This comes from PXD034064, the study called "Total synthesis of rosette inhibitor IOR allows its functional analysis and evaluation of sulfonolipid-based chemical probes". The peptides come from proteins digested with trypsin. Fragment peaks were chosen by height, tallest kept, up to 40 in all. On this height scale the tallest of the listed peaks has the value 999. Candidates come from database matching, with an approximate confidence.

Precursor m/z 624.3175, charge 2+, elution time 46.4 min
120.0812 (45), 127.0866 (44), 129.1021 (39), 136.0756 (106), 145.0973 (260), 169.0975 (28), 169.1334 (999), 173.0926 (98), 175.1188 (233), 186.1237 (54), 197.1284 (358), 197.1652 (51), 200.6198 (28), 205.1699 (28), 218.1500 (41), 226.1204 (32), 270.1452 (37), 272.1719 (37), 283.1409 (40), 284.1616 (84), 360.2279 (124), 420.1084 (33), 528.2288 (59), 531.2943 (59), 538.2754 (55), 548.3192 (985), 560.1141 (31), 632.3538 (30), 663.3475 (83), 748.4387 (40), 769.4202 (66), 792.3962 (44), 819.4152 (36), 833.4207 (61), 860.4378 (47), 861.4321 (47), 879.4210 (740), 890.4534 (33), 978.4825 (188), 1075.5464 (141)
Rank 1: TAPVSEDPYLR [0.99]
PTMs: none; Elemental formula: C55H86N14O19; Precursor mass error: +0.9 ppm; Matched intensity: 82%; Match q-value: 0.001; Source protein: Ribosomal protein l18 (PTSG_06513, F2UG10); Species: Salpingoeca rosetta; Residues whose order the peaks leave open: T1-A2, P8-L10
Explained peaks:
ion	m/z
immonium Y	136.08
a2	145.10
int AP	169.10
int PV-CO	169.13
b2	173.09
y1	175.12
int PV	197.13
b3	270.15
int PVS	284.16
int PVSED	528.23
y4-NH3	531.29
y9++	538.28
y4	548.32
y5	663.35
y6	792.40
y7	879.42
y8	978.48
y9	1075.55